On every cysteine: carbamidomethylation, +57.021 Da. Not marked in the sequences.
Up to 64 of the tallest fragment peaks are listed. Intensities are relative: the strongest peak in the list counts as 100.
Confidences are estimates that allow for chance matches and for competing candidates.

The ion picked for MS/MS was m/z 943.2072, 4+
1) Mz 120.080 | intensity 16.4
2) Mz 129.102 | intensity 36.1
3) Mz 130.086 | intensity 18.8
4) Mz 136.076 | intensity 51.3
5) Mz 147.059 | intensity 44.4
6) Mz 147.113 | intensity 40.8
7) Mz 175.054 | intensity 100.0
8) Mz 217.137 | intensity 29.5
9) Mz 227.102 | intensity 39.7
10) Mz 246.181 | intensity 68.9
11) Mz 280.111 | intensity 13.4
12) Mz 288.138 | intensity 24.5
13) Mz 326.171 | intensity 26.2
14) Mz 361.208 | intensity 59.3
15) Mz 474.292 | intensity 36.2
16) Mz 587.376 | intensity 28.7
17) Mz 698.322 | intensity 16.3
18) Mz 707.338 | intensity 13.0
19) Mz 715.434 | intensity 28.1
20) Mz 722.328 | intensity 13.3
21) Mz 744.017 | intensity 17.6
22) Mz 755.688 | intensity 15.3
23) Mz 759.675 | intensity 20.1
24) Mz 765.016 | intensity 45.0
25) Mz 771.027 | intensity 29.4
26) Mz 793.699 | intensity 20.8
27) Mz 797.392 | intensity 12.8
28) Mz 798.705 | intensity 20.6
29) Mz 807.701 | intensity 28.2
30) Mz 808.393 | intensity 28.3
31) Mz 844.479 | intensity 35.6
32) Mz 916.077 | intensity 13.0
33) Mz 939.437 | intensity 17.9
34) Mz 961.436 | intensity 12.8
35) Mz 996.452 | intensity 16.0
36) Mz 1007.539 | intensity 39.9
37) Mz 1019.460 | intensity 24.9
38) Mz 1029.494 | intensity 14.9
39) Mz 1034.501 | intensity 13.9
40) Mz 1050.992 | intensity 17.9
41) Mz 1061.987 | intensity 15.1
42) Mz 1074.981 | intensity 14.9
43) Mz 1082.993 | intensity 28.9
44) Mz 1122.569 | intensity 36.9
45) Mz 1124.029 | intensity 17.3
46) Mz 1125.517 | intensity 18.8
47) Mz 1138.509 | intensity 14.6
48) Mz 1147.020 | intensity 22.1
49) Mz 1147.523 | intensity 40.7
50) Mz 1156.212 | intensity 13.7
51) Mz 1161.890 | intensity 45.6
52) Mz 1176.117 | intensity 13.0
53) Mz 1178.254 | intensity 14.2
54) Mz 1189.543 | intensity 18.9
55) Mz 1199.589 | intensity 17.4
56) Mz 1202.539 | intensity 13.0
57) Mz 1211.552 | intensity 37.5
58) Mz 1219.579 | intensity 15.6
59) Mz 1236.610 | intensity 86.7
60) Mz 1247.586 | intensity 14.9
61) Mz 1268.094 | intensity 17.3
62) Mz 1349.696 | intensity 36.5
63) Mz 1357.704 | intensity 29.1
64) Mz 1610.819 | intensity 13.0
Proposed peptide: (carb)-MLTDKEREM(ox)AEIRDQMQQQLNDYEQLLDVK (tentative, 55%); (carb)-MLTDKEREMAEIRDQM(ox)QQQLNDYEQLLDVK (tentative, 40%)
Protein match: Lamin-B1 (LMNB1, P20700); Neutral mass: 3768.800 Da
Interpreted peaks (top candidate): 147.113 is y1 | 246.181 is y2 | 361.208 is y3 | 474.292 is y4 | 587.376 is y5 | 715.434 is y6 | 844.479 is y7 | 1007.539 is y8 | 1122.569 is y9 | 1236.610 is y10 | 1349.696 is y11 | 175.054 is b1 | 288.138 is b2 | 1082.993 is b17++ | 722.328 is b17+++ | 1147.020 is b18++ | 765.016 is b18+++ | 807.701 is b19+++ | 129.102 is y1-H2O | 130.086 is y1-NH3 | 1219.579 is y10-NH3 | 1124.029 is y18-NH3++ | 1138.509 is b18-NH3++ | 1202.539 is b19-NH3++ | 147.059 is a1 | 136.076 is Imm-Y | 1147.523 is b18++ isotope

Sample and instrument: Organism(s): Homo sapiens. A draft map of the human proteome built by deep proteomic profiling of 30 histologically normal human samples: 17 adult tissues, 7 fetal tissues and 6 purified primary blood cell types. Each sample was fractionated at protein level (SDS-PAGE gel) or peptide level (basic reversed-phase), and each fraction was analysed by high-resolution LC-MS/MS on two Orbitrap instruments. Conditions of this sample: clinical group: histologically normal; time: fetal; material: testis; extract: basic reversed-phase peptide fractionation; method: basic reversed-phase fractionation, LTQ Orbitrap Elite; fraction: 11. Digest: trypsin. The fragments were produced by HCD.